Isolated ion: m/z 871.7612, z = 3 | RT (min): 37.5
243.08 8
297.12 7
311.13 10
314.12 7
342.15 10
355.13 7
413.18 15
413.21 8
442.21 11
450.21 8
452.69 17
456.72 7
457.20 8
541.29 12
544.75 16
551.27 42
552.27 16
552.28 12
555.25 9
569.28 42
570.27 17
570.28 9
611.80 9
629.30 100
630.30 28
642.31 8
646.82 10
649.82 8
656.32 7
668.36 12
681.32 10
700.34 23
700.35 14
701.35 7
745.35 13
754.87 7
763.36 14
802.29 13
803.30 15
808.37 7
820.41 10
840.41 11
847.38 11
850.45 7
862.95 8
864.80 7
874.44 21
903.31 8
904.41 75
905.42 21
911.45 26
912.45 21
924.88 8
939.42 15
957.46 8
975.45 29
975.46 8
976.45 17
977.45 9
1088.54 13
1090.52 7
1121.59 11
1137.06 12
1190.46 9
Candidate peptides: {"GGAGVAGVVDQPLTSSELAGM(ox)APEQQK": "99%"}
Molecular formula: C109H181N31O41S; Monoisotopic mass: 2612.2752 Da; Mass error: -5.1 ppm; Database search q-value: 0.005; Precursor neutral mass: 2612.262 Da; Peptide ends: one end was not made by the enzyme; Residues the ladder does not order: G1-G4, G7-V8, D10-Q11, S15-E17, P23-K27
Fragment assignments: 243.08 -> b4, 314.12 -> a5, 342.15 -> b5, 413.18 -> b6, 442.21 -> a7, 452.69 -> y8^2, 541.29 -> a8, 544.75 -> y10^2, 551.27 -> b8-H2O, 552.27 -> b8-H2O M+1, 569.28 -> b8, 570.27 -> b8 M+1, 611.80 -> b14^2, 629.30 -> y5, 630.30 -> y5 M+1, 668.36 -> b9, 700.34 -> y6, 763.36 -> b17^2, 803.30 -> y15^2, 820.41 -> b18^2, 847.38 -> y7, 904.41 -> y8, 905.42 -> y8 M+1, 911.45 -> b11, 957.46 -> b21^2 or y9-H2O, 975.45 -> y9, 1088.54 -> y10, 1121.59 -> b13, 1137.06 -> y22^2

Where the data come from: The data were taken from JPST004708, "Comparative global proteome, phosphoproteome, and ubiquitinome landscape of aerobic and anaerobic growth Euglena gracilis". The sample comes from Euglena gracilis. The sample: strain: NIES-48; material: cells; treatment: aerobic; medium: nitrogen-free modified Cramer-Myers medium pH 3.5; extract: K-epsilon-GG ubiquitin remnant peptide enrichment; method: timsTOF HT, 60 min gradient, DDA. The peptides result from digestion with trypsin. Fragment tolerance: 0.5 m/z.